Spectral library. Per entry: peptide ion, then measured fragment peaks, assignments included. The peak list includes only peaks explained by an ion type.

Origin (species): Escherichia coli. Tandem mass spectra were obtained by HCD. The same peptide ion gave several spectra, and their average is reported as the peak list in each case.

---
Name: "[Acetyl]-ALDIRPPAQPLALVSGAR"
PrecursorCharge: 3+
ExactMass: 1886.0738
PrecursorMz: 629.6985
peak_mz: [101.0714, 175.1197, 183.1496, 199.1442, 211.1449, 227.1398, 282.1822, 303.1796, 342.1651, 390.2079, 442.2729, 489.2791, 502.7796, 551.3104, 602.3699, 611.3546, 673.3995, 716.9200, 773.4609, 773.9669, 786.4824, 830.9780, 876.5009, 877.4912, 883.5333, 887.5100, 976.5530, 1004.5506]
intensity: [23, 16, 26, 90, 18, 19, 16, 13, 17, 37, 26, 39, 12, 10, 38, 19, 91, 18, 39, 41, 21, 100, 40, 18, 91, 11, 10, 89]
ion: ["Q immonium", "y1+", "int(PL-CO)", "a2+", "int(PL)", "b2+", "int(PLA)", "y3+", "b3+", "y4+", "y9++", "y5+", "b9++", "b10++", "y6+", "b5+", "y7+", "y14++", "y15++", "y15++ isotope", "y8+", "y16++", "b8+", "b8+ isotope", "y9+", "y17++", "a9+", "b9+"]
Match confidence: almost certain, 99%